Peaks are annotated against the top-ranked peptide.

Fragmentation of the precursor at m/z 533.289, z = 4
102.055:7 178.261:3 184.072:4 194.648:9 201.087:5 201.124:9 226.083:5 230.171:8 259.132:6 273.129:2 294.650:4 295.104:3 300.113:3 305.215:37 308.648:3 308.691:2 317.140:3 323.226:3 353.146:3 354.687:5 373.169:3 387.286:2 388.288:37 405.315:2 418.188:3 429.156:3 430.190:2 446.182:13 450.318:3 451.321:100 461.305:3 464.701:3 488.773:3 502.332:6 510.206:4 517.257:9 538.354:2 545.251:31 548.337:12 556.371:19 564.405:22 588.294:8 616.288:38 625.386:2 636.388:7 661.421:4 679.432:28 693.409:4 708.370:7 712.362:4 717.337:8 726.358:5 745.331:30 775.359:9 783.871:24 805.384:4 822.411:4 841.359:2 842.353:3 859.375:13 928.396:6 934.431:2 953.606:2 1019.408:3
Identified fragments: imm(E) 102.055, int(AE) 201.087, b4(2+) 273.129, b2-NH3 300.113, tag ion 305.215, b5(2+) 308.648, b2 317.140, b6(2+) 373.169, a3 418.188, b3-NH3 429.156, b7(2+) 430.190, b3 446.182, y1 451.321, b8(2+) 510.206, a4 517.257, b4 545.251, int(K[+304.2071]D) 548.337, y4(2+) 556.371, y2 564.405, a5 588.294, b5 616.288, y5(2+) 636.388, y3-H2O 661.421, y3 679.432, y6(2+) 693.409, int(C[+57.0215]K[+304.2071]D) 708.370, a6 717.337, b9(2+) 726.358, b6 745.331, b10-NH3(2+) 775.359, b10(2+) 783.871, int(NC[+57.0215]K[+304.2071]D) 822.411, b7-H2O 841.359, b7-NH3 842.353, b7 859.375, b8 1019.408
Interpretation: C[+57.0215]REVAENC[+57.0215]K[+304.2071]DIK[+304.2071] (prob. 99%)
Molecular formula: C76[13C]14H154N22[15N]4O28S2
Share of listed intensity explained: 76%
Cleavages seen: 10 of 11
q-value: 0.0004
Protein match: Isocitrate dehydrogenase [NAD] subunit alpha, mitochondrial (Idh3a, Q9D6R2)
Protein positions: 215-226

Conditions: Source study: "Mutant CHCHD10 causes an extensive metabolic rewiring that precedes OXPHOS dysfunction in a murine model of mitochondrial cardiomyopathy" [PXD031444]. Organism of origin: Mus musculus. Experimental condition: material: heart. For digestion, trypsin was used. Tandem mass spectra were obtained on Orbitrap Fusion Lumos by means of HCD fragmentation.